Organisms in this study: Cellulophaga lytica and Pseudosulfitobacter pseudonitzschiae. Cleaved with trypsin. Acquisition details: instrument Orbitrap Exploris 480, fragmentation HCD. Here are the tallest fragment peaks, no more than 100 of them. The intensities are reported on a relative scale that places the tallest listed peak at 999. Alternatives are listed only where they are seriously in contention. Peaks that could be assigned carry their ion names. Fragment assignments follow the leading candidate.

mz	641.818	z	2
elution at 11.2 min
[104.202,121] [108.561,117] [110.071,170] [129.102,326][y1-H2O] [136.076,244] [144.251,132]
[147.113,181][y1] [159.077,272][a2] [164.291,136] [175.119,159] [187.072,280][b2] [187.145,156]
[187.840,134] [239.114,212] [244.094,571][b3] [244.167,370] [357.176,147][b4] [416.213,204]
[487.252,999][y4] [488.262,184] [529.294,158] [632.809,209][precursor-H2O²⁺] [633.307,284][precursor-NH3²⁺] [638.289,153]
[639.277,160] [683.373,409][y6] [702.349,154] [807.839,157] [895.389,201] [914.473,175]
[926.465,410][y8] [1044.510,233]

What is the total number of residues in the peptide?
Its length is 12 residues.

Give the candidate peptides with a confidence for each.
DAGIDQPVPENK, high, 99%